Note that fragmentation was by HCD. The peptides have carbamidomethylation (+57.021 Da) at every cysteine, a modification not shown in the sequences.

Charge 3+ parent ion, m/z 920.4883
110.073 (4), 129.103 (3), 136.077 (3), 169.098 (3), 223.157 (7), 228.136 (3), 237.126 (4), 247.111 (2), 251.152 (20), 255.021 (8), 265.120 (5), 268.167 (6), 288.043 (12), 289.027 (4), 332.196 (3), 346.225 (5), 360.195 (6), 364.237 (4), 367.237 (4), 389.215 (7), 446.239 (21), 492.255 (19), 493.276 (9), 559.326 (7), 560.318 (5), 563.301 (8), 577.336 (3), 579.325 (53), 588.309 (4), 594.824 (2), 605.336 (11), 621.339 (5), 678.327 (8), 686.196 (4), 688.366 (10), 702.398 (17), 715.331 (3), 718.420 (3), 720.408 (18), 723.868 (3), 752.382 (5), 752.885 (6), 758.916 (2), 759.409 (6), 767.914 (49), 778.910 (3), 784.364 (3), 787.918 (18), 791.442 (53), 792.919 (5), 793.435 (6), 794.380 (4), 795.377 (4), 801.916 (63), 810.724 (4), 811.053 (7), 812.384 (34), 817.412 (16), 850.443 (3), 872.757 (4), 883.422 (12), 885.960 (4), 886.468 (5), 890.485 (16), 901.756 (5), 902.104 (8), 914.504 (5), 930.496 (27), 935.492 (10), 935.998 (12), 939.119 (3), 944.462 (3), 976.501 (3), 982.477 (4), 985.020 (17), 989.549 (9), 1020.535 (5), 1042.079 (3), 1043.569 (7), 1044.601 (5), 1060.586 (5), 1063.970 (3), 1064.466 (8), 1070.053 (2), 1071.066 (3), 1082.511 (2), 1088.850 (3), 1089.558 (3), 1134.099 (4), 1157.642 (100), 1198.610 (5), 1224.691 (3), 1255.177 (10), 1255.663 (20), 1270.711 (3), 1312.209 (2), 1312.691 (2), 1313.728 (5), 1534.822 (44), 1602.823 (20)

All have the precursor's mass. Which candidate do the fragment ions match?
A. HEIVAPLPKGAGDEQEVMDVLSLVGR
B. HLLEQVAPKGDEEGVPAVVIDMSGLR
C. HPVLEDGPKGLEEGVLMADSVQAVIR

Candidate B.

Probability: 99%
Identified fragments:
mz,ion
563.301,y5
678.327,y6
890.485,y8
989.549,y9
1060.586,y10
1157.642,y11
579.325,y11++
1313.728,y13
1020.535,y20++
1070.053,y21++
1134.099,y22++
1198.610,y23++
251.152,b2
364.237,b3
493.276,b4
621.339,b5
720.408,b6
791.442,b7
594.824,b11++
723.868,b13++
752.382,b14++
1602.823,b15
801.916,b15++
850.443,b16++
885.960,b17++
935.492,b18++
985.020,b19++
1043.569,y10-NH3
346.225,b3-H2O
702.398,b6-H2O
792.919,b15-H2O++
223.157,a2
169.098,internal-AP
228.136,internal-QV
268.167,internal-VAP
367.237,internal-VPAV
110.073,Imm-H
752.885,b14++ isotope
886.468,b17++ isotope
935.998,b18++ isotope